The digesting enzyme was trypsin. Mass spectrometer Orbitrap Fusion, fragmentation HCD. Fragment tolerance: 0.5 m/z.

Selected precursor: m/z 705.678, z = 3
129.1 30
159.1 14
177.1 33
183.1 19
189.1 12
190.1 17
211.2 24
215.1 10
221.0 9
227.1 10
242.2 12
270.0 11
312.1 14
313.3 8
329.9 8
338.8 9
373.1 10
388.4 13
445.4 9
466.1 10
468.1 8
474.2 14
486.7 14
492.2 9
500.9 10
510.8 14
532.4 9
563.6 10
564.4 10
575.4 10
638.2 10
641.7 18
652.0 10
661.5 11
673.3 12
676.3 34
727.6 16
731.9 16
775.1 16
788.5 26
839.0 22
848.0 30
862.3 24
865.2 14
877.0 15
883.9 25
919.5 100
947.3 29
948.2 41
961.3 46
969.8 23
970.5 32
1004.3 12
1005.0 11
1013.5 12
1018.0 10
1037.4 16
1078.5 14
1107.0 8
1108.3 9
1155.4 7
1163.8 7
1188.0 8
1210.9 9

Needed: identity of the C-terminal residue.
A (alanine).

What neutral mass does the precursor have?
Take the m/z, subtract 1.00728, multiply what remains by 3, and you get 2114.012 Da.

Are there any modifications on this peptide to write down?
No, there is none to report.

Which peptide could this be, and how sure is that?
YRVEQVGDMIDRLFDTSA (prob. 99%)

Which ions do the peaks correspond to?
y2 177.1
y9 1037.4
b5 676.3
b5++ 338.8
b6++ 388.4
b8 947.3
b8++ 474.2
b9 1078.5
b12++ 731.9
b13++ 788.5
b14++ 862.3
b15++ 919.5
b16++ 969.8
b17++ 1013.5
b16-H2O++ or b16-NH3++ 961.3

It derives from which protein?
Exocyst complex component 7 (Exoc7, O35250), residues 680 to 697 (other genes whose proteins hold it: 1).

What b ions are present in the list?
b5, b6, b8, b9, b12, b13, b14, b15, b16 and b17.

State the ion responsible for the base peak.
Assignment for m/z 919.5: b15++, i.e. the first 15 residues (YRVEQVGDMIDRLFD), charge 2+.